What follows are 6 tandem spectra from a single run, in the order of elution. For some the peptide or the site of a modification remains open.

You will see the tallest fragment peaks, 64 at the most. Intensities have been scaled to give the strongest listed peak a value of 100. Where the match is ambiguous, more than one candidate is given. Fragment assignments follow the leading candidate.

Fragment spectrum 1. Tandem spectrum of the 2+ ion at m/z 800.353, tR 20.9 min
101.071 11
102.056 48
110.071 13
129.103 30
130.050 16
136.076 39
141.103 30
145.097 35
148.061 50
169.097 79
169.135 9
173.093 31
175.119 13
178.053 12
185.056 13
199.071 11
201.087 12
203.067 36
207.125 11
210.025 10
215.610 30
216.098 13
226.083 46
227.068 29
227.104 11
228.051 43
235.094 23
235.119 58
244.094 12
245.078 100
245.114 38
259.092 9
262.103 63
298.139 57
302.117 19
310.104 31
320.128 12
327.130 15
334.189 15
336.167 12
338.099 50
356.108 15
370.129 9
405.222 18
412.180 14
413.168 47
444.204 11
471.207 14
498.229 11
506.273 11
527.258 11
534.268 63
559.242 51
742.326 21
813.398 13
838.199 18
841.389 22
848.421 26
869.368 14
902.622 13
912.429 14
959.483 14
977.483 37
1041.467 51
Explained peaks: 148.06 (y1 +E), 262.10 (y2 +N), 559.24 (y5 +PAE), 498.23 (y9²⁺), 173.09 (b2 +TA), 320.13 (b3 +M[Oxidation]), 742.33 (b7), 841.39 (b8 +V), 912.43 (b9 +A), 1041.47 (b10 +E), 130.05 (y1-H2O), 244.09 (y2-H2O), 245.08 (y2-NH3), 302.12 (b3-H2O), 145.10 (a2), 813.40 (a8), 298.14 (internal-AEP), 334.19 (internal-PHV), 336.17 (internal-TPH), 534.27 (internal-PHVAE), 102.06 (Imm-E), 110.07 (Imm-H)
Potential peptides:
#1 TAM[Oxidation]STPHVAEPAENE (99%)
Bonds covered: 9 of 14
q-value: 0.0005
Protein: Moesin (Msn, P26041)

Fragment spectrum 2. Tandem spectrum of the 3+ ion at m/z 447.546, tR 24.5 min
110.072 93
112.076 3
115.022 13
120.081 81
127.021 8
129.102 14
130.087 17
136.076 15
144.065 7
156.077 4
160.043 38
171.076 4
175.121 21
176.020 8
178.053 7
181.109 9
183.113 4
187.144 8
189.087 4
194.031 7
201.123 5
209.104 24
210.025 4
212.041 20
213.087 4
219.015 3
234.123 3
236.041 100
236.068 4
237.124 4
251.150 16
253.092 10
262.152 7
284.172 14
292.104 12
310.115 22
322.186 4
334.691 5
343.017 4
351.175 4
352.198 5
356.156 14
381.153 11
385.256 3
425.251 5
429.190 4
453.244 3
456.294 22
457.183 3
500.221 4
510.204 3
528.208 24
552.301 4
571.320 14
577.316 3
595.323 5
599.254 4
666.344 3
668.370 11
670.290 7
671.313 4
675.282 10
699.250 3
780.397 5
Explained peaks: 356.16 (y3 +HAE), 528.21 (y5 +GD), 675.28 (y6 +F), 453.24 (b4), 595.32 (b6 +AA), 666.34 (b7 +A), 510.20 (y5-H2O), 577.32 (b6-H2O), 425.25 (a4), 310.12 (internal-GDH), 322.19 (internal-LHA), 351.18 (internal-HAAA), 352.20 (internal-TLH), 381.15 (internal-GDHA), 457.18 (internal-FGDH), 110.07 (Imm-H), 120.08 (Imm-F)
Potential peptides:
#1 TTLHAAAFGDHAE (50%)

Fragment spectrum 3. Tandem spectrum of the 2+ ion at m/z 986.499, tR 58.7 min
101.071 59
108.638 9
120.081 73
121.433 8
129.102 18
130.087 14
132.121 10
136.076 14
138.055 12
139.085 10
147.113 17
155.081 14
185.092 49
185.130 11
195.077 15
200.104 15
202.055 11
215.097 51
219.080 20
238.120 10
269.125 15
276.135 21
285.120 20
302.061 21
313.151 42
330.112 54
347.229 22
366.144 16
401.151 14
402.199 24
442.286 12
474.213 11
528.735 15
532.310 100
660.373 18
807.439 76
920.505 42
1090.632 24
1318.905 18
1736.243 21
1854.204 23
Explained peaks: 147.11 (y1 +K), 347.23 (y3 +SL), 532.31 (y5 +GQ), 660.37 (y6 +Q), 807.44 (y7 +F), 1090.63 (y10 +GII), 402.20 (b4), 129.10 (y1-H2O), 130.09 (y1-NH3), 185.09 (b2-H2O), 313.15 (b3-H2O), 200.10 (internal-QA), 219.08 (internal-AM[Oxidation]), 276.14 (internal-FQ), 101.07 (Imm-Q), 120.08 (Imm-F)
Potential peptides:
#1 TTQAM[Oxidation]AFDGIIFQGQSLK (90%)
Bonds covered: 7 of 17
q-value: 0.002
Protein: Splicing factor U2AF 65 kDa subunit (U2af2, P26369)

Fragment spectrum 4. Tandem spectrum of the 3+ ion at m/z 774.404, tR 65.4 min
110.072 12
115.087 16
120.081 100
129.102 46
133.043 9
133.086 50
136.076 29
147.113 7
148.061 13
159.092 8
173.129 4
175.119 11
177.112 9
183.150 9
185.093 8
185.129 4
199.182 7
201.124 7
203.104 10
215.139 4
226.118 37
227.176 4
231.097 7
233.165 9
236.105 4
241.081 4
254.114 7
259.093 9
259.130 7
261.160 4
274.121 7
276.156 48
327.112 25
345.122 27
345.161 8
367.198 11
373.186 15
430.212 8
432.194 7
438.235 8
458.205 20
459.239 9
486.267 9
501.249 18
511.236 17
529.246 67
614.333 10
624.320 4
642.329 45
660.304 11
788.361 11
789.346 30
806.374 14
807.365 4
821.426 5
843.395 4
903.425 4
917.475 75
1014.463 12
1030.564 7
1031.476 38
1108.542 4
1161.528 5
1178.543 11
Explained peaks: 148.06 (y1 +E), 276.16 (y2 +K), 367.20 (y6²⁺), 917.48 (y8 +PS), 459.24 (y8²⁺), 1030.56 (y9 +I), 806.37 (b8), 903.43 (b9 +P), 1031.48 (b10 +Q), 1178.54 (b11 +F), 259.13 (y2-NH3), 660.30 (b7-NH3), 788.36 (b8-H2O), 789.35 (b8-NH3), 1014.46 (b10-NH3), 1161.53 (b11-NH3), 185.09 (internal-PS), 185.13 (internal-IA), 199.18 (internal-II-CO), 203.10 (internal-TE-CO), 226.12 (internal-PQ), 227.18 (internal-II), 231.10 (internal-TE), 233.17 (internal-FI-CO), 261.16 (internal-FI), 274.12 (internal-C[Carbamidomethyl]I), 327.11 (internal-PSC[Carbamidomethyl]-H2O), 345.12 (internal-PSC[Carbamidomethyl]), 345.16 (internal-C[Carbamidomethyl]IA), 373.19 (internal-PQF), 432.19 (internal-SC[Carbamidomethyl]IA), 458.21 (internal-IPSC[Carbamidomethyl]), 529.25 (internal-PSC[Carbamidomethyl]IA), 642.33 (internal-PSC[Carbamidomethyl]IAI), 120.08 (Imm-F), 133.04 (Imm-C(cam)), 136.08 (Imm-Y)
Potential peptides:
#1 LGYAGNTEPQFIIPSC[Carbamidomethyl]IAIKE (75%)

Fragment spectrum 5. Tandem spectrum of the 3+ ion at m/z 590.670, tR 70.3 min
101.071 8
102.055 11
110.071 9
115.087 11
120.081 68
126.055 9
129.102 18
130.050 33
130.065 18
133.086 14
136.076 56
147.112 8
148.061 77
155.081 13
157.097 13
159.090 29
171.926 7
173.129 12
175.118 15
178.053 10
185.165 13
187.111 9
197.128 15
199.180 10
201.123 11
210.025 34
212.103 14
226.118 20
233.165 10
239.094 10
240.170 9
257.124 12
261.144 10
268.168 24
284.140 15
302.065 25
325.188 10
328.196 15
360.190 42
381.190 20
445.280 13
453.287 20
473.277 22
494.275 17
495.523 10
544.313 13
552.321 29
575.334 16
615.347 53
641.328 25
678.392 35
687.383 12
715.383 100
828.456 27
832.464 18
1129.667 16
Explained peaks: 148.06 (y1 +E), 261.14 (y2 +L), 641.33 (y5 +PPW), 453.29 (b4), 678.39 (b6 +PQ), 832.46 (b8 +PG), 473.28 (b9²⁺ +I), 1129.67 (b11 +LA), 130.05 (y1-H2O), 325.19 (internal-PNL), 381.19 (internal-PPW), 494.28 (internal-PPWL), 101.07 (Imm-Q), 102.06 (Imm-E), 159.09 (Imm-W)
Potential peptides:
#1 KPNLPQPGILAPPWLE (90%)
Bonds covered: 7 of 15
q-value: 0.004
Protein: Antigen peptide transporter 2 (Tap2, P36371)

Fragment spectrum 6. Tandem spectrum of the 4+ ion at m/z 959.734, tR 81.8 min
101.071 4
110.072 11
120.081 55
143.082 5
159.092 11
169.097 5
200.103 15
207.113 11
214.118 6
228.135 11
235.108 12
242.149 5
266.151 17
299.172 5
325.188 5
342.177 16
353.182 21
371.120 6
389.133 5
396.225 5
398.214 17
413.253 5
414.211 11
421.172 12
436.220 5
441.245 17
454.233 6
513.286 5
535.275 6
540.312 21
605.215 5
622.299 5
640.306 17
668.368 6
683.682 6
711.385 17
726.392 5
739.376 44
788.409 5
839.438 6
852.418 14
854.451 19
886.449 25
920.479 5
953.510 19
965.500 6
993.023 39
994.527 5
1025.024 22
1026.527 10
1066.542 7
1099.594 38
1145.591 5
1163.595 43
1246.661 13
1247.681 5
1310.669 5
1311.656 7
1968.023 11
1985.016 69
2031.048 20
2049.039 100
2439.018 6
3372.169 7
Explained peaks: 398.21 (y3 +HNK), 535.28 (y4 +H), 852.42 (y7 +GIM[Oxidation]), 965.50 (y8 +L), 1066.54 (y9 +T), 1163.60 (y10 +P), 1310.67 (y11 +F), 2049.04 (y18), 1025.02 (y18²⁺), 683.68 (y18³⁺), 143.08 (b2 +AA), 214.12 (b3 +A), 342.18 (b4 +Q), 441.25 (b5 +V), 540.31 (b6 +V), 668.37 (b7 +Q), 854.45 (b8 +W), 953.51 (b9 +V), 1099.59 (y10-CH4SO), 1145.59 (y10-H2O), 1246.66 (y11-CH4SO), 2031.05 (y18-H2O), 993.02 (y18-CH4SO²⁺), 413.25 (a5), 169.10 (internal-PA), 200.10 (internal-AQ), 207.11 (internal-SF-CO), 228.14 (internal-QV), 235.11 (internal-SF), 266.15 (internal-PPA), 299.17 (internal-AQV), 353.18 (internal-PPAS), 414.21 (internal-VQW), 421.17 (internal-SFAD), 640.31 (internal-PPASTW), 101.07 (Imm-Q), 110.07 (Imm-H), 120.08 (Imm-F), 159.09 (Imm-W)
Potential peptides:
#1 AAAQVVQWVSFADSDIVPPASTWVFPTLGIM[Oxidation]HHNK (90%)
Bonds covered: 16 of 34
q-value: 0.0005
Protein: Elongation factor 1-gamma (Eef1g, Q9D8N0)

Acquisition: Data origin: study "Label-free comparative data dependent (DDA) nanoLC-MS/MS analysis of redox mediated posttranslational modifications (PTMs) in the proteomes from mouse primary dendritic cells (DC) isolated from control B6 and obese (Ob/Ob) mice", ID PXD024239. Organism: Mus musculus. Cleavage enzyme: trypsin. Spectra were acquired on Q Exactive HF.